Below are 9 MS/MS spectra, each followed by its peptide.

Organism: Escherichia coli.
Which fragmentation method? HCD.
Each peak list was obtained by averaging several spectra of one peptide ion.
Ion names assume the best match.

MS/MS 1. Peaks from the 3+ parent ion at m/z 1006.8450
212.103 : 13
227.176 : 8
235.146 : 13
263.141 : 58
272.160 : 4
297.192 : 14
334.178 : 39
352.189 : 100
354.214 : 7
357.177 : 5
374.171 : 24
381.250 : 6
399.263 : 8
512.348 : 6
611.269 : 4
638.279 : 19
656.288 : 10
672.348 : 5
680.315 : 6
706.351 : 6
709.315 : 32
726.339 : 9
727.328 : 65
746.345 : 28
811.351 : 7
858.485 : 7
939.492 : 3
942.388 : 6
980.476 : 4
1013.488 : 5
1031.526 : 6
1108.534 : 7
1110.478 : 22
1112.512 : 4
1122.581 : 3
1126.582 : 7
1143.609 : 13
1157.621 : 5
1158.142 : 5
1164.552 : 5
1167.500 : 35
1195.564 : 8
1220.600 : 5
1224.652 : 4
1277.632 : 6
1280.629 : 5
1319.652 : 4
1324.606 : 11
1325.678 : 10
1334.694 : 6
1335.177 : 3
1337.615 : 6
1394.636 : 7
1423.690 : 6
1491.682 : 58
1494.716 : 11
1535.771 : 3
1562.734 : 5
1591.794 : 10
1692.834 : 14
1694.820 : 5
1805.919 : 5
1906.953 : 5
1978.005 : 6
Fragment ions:
  212.103 PGG internal
  227.176 b2
  272.160 SLA internal
  374.171 EMI internal
  381.250 b4-18
  399.263 b4
  512.348 b5
  680.315 y5
  746.345 y14^2+
  811.351 y6
  858.485 b8
  942.388 y7
  1013.488 b10-17
  1110.478 y9
  1126.582 b11-17
  1143.609 b11
  1167.500 y10
  1337.615 y12
  1394.636 y13
  1491.682 y14
  1562.734 y15
Best match: IITAITNMN(+0.98)GIISLAPGGIGPAMMC(+57.02)EMIK (95%)
Chemical formula: C130H224N32O39S5; Backbone bonds with an ion: 14 of 28

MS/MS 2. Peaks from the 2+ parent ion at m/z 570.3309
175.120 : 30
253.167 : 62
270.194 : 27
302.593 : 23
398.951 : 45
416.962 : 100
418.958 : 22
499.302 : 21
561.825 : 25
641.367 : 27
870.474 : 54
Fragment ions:
  175.120 y1
  253.167 b2-17
  270.194 b2
  499.302 y4
  561.825 parent-17^2+
  641.367 b5
  870.474 y7
Best match: IRPHHPLNR (90%)
Chemical formula: C50H82N20O11; Backbone bonds with an ion: 3 of 8

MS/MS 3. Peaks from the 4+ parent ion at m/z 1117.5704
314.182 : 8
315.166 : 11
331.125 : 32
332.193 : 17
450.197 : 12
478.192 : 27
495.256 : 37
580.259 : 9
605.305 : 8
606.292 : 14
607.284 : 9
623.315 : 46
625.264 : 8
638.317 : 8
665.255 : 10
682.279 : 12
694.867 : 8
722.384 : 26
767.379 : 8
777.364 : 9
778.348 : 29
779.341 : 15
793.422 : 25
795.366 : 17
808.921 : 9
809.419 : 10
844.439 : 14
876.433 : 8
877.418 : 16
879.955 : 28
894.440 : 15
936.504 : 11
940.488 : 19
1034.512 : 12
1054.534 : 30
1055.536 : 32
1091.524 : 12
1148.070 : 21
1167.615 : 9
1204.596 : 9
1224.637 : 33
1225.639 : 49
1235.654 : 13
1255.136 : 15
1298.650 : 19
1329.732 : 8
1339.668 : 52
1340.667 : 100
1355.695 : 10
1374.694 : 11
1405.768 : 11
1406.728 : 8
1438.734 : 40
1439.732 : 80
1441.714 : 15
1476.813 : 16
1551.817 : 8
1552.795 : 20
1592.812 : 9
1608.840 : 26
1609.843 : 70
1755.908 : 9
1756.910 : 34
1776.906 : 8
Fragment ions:
  638.317 b12^2+
  694.867 b13^2+
  808.921 b15^2+
  809.419 b15^2+ iso1
  844.439 b16^2+
  879.955 b17^2+
  936.504 b18^2+
  1091.524 y19^2+
  1148.070 y20^2+
  1204.596 y21^2+
  1235.654 y10
  1255.136 y22^2+
  1298.650 y23^2+
  1339.668 b38^3+
  1405.768 y12
  1476.813 y13
Best match: IGKDDPAHINDVIVEAAISTILDC(+57.02)EDSVAAVDAEDKILLYR (90%)
Chemical formula: C194H316N50O68S; Backbone bonds with an ion: 14 of 40

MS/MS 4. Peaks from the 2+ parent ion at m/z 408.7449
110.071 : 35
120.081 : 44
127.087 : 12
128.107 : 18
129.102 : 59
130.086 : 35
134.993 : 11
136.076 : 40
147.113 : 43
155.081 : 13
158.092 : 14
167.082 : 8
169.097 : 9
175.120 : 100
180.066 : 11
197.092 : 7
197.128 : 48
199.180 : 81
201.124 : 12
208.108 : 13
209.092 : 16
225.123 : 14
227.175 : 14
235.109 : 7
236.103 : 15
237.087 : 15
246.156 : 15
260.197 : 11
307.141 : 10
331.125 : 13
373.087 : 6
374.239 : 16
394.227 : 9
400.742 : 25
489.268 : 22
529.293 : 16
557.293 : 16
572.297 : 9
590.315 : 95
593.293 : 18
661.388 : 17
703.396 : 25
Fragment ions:
  129.102 y1-18
  130.086 y1-17
  147.113 y1
  199.180 a2
  227.175 b2
  260.197 y2
  331.125 TDN internal
  374.239 y3
  489.268 y4
  529.293 a5
  557.293 b5
  572.297 y5-18
  590.315 y5
  703.396 y6
Best match: IITDNLK (99%)
Chemical formula: C36H65N9O12; Backbone bonds with an ion: 6 of 6

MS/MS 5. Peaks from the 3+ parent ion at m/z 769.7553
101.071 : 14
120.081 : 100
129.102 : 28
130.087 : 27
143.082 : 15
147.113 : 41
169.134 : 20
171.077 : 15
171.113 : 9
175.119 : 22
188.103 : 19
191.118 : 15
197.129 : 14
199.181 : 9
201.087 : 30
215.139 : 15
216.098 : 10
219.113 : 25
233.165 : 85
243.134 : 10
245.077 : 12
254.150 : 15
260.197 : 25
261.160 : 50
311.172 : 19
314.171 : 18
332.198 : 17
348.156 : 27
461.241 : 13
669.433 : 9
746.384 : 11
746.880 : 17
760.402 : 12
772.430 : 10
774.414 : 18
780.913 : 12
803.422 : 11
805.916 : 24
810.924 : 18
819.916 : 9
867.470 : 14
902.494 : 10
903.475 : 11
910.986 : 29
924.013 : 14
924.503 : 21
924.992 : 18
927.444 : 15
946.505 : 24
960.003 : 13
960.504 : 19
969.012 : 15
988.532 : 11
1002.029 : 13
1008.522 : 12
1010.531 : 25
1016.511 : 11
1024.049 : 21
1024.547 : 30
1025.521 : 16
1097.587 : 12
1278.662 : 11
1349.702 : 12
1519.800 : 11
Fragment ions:
  101.071 imm(Q)
  120.081 imm(F)
  233.165 a2
  261.160 b2
  314.171 AEL internal
  332.198 b3
  348.156 FAE internal
  461.241 b4
  760.402 y15^2+
  810.924 y16^2+
  867.470 y17^2+
  924.013 y18^2+
  924.503 y18^2+ iso1
  924.992 y18^2+ iso2
  988.532 y19^2+
  1008.522 y9
  1024.049 y20^2+
  1024.547 y20^2+ iso1
  1097.587 y21^2+
  1278.662 y12
  1349.702 y13
  1519.800 y15
Best match: IFAELLTGLAAAQPGFPLAQLK + a potassium ion in place of a proton (+37.956 Da) (site open) (90%)

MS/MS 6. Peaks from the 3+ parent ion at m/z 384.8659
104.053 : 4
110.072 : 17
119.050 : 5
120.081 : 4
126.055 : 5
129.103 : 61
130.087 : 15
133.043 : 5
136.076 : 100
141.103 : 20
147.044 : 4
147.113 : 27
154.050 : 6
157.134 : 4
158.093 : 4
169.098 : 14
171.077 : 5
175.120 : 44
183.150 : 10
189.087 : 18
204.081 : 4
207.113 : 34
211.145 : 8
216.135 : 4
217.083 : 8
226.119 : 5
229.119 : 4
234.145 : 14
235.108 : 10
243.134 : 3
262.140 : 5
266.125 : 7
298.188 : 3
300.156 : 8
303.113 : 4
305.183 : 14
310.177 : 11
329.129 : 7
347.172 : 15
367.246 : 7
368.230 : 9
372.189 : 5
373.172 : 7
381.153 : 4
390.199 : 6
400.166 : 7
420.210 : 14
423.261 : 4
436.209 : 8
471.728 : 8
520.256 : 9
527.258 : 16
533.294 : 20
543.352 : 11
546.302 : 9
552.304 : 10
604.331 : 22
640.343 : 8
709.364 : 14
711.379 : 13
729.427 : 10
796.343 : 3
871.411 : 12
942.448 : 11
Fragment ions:
  110.072 imm(H)
  129.103 y1-18
  130.087 y1-17
  133.043 imm(C(cam))
  147.113 y1
  183.150 a2
  211.145 b2
  262.140 y2
  303.113 AC(+57.02)A internal
  329.129 PAC(+57.02) internal
  347.172 y9^3+
  372.189 y3-18
  373.172 y3-17
  381.153 HQD internal
  390.199 y3
  400.166 PAC(+57.02)A internal
  436.209 y7^2+
  471.728 y8^2+
  520.256 y9^2+
  527.258 y4
  640.343 y5
  711.379 y6
  871.411 y7
  942.448 y8
Best match: IPAC(+57.02)ALHQDK (99%)
Chemical formula: C49H81N15O15S; Backbone bonds with an ion: 9 of 9

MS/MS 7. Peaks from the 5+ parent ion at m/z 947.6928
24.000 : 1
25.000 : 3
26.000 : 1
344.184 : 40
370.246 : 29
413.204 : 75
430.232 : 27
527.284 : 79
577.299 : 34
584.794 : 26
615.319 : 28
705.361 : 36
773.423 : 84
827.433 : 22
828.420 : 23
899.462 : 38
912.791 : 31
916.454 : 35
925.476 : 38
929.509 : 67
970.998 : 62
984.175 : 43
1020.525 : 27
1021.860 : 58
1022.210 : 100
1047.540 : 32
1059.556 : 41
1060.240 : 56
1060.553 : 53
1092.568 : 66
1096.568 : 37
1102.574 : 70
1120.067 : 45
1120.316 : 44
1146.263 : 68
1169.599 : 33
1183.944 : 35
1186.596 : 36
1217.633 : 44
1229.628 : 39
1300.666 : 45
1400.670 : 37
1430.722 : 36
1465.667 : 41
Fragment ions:
  370.246 b3
  413.204 y4-17
  430.232 y4
  577.299 y5
  584.794 b11-18^2+
  615.319 y11^2+
  773.423 y7
  827.433 b15-18^2+
  828.420 b7
  899.462 y42^5+
  912.791 y26^3+
  929.509 y9
  970.998 y19^2+
  984.175 y28^3+
  1020.525 y20^2+
  1021.860 y29^3+
  1022.210 b29^3+
  1059.556 y30^3+
  1092.568 y10
  1186.596 b11
  1229.628 y11
  1430.722 b13
Best match: IKQEVDDSGLTLMQILLTHGHLDHVGAAAELAQHYGVPVFGPEK (90%)
Chemical formula: C212H333N57O64S; Backbone bonds with an ion: 18 of 43

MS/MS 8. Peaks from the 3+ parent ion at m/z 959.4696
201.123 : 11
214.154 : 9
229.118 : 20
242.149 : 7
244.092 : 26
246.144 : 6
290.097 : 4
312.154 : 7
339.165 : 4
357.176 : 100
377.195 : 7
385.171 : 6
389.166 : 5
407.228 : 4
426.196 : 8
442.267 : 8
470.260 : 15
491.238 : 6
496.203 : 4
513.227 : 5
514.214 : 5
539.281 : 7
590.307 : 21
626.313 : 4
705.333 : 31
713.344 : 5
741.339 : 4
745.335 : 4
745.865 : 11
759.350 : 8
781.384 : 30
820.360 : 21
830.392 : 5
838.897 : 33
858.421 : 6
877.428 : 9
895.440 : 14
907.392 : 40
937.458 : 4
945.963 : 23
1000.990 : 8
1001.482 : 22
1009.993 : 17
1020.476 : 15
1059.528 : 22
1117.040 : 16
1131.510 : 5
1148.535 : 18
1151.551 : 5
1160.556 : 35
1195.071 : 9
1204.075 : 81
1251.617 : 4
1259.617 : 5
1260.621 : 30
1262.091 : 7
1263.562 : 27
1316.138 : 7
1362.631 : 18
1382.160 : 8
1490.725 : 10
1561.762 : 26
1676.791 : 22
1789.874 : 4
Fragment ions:
  201.123 a2
  214.154 QL-28 internal
  229.118 b2
  242.149 QL internal
  244.092 DQ internal
  290.097 SSD internal
  339.165 b3-18
  357.176 b3
  377.195 y3
  389.166 SSDV internal
  442.267 a4
  470.260 b4
  491.238 y4
  539.281 b5-18
  590.307 y5
  626.313 b6-18
  705.333 y6
  741.339 b7-18
  745.865 y13^2+
  759.350 b7
  781.384 y14^2+
  820.360 y7
  830.392 y15-17^2+
  838.897 y15^2+
  858.421 b8
  895.440 y16^2+
  907.392 y8
  937.458 y17-17^2+
  945.963 y17^2+
  1000.990 y18-18^2+
  1001.482 y18-17^2+
  1009.993 y18^2+
  1020.476 y9
  1059.528 y19^2+
  1117.040 y20^2+
  1131.510 y10-17
  1148.535 y10
  1151.551 y21-18^2+
  1160.556 y21^2+
  1195.071 y22-18^2+
  1204.075 y22^2+
  1251.617 y23-18^2+
  1260.621 y23^2+
  1263.562 y11
  1316.138 y24-17^2+
  1362.631 y12
  1382.160 y25^2+
  1490.725 y13
  1561.762 y14
  1676.791 y15
  1789.874 y16
Best match: IDQLSSDVQTLN(+0.98)AKVDQLSN(+0.98)DVNAMR (99%)
Chemical formula: C118H198N34O47S; Backbone bonds with an ion: 23 of 25

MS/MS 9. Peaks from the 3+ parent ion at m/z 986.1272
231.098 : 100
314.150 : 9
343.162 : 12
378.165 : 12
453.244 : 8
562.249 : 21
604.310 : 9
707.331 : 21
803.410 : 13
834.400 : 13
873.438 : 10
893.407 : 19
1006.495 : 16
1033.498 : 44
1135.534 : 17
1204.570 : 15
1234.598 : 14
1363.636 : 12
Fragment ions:
  231.098 y2
  343.162 PTGS internal
  378.165 y3
  562.249 y5
  707.331 b7
  834.400 y8
  893.407 b8
  1006.495 b9
  1135.534 b10
  1204.570 y12
  1234.598 b11
  1363.636 b12
Best match: KASDSAFWLEVEGNSMTAPTGSKPSFPD (90%)
Chemical formula: C130H194N32O45S; Backbone bonds with an ion: 11 of 27